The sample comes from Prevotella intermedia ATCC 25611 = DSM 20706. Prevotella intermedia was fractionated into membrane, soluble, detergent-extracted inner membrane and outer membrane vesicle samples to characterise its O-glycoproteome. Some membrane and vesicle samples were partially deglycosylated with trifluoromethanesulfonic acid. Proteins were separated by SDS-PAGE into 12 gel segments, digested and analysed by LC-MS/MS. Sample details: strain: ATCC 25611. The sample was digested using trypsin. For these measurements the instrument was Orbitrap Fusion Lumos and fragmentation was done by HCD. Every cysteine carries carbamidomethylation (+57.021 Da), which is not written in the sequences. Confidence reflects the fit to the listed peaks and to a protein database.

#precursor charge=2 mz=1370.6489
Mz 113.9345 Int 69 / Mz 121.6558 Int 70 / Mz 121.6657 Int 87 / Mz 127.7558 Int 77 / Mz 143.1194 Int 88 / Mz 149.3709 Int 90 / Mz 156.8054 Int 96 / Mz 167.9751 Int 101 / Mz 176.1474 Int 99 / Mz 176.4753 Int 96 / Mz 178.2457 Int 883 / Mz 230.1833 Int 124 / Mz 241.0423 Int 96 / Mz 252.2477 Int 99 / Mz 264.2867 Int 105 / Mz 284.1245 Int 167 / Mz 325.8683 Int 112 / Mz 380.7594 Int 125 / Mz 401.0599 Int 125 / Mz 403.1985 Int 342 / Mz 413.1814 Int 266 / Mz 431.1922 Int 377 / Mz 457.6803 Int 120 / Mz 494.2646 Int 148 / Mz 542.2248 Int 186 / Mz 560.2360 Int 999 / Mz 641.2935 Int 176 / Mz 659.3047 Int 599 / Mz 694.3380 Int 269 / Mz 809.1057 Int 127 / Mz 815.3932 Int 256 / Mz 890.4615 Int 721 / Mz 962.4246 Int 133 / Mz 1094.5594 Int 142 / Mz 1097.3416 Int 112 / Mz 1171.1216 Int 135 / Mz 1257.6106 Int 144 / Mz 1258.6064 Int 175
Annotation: 494.2646 -> y4 | 694.3380 -> y6 +AE | 890.4615 -> y8 +PV | 1094.5594 -> y10 +GF | 1257.6106 -> y11 +Y | 284.1245 -> b3 +[+26.0157]-EAG | 431.1922 -> b4 +F | 560.2360 -> b5 +E | 659.3047 -> b6 +V | 815.3932 -> b8 +VG | 962.4246 -> b9 +M[+15.9949] | 413.1814 -> b4-H2O | 542.2248 -> b5-H2O | 641.2935 -> b6-H2O | 403.1985 -> a4 | 1258.6064 -> y11 iso1
Putative peptide: [+26.0157]-EAGFEVVGM[+15.9949]VASYTYGFPVAEEAFK
Reliability: 40%
Observed mass: 2739.283 Da